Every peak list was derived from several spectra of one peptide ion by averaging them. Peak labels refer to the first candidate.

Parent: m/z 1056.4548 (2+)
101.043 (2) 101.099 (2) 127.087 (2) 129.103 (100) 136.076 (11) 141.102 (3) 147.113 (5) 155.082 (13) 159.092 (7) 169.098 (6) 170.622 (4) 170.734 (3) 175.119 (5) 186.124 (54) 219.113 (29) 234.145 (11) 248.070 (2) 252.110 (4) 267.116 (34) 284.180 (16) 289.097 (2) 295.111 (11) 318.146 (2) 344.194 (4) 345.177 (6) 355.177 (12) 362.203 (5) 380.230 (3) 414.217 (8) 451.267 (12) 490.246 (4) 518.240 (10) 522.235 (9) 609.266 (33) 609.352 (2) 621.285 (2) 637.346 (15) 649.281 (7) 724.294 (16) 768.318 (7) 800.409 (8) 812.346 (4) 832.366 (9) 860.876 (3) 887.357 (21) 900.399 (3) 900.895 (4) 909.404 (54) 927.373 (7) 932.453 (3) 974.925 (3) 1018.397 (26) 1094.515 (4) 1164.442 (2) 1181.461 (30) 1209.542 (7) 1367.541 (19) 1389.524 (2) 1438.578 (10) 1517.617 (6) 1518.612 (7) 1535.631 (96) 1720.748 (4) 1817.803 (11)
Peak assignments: 147.113 [y1 +K], 234.145 [y2 +S], 362.203 [y3 +Q], 522.235 [y4 +C(cam)], 609.266 [y5 +S], 724.294 [y6 +D], 887.357 [y7 +Y], 1018.397 [y8 +M], 1181.461 [y9 +Y], 1367.541 [y10 +W], 1438.578 [y11 +A], 1535.631 [y12 +P], 768.318 [y12^2+], 832.366 [y13^2+ +K], 1720.748 [y14 +G], 860.876 [y14^2+], 1817.803 [y15 +P], 909.404 [y15^2+], 974.925 [y16^2+ +M], 295.111 [b2 +YM], 1094.515 [b9], 129.103 [y1-H2O], 344.194 [y3-H2O], 345.177 [y3-NH3], 1164.442 [y9-NH3], 1517.617 [y12-H2O], 1518.612 [y12-NH3], 900.399 [y15-H2O^2+], 900.895 [y15-NH3^2+], 267.116 [a2], 127.087 [internal PG-CO], 141.102 [internal PA-CO], 155.082 [internal PG], 169.098 [internal PA], 186.124 [internal GK], 248.070 [internal SC(cam)], 289.097 [internal C(cam)Q], 355.177 [internal PAW], 380.230 [internal PGKP], 414.217 [internal MPGK], 451.267 [internal PGKPA], 518.240 [internal PAWY], 637.346 [internal PGKPAW], 649.281 [internal PAWYM], 812.346 [internal PAWYMY], 136.076 [immonium Y], 159.092 [immonium W]
Potential peptides:
  YMPGKPAWYMYDSC(cam)QSK: 0.99
Modified residues: carbamidomethylation on C14; Monoisotopic mass: 2110.8951 Da

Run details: Origin (species): Escherichia coli. How were the ions fragmented? By HCD.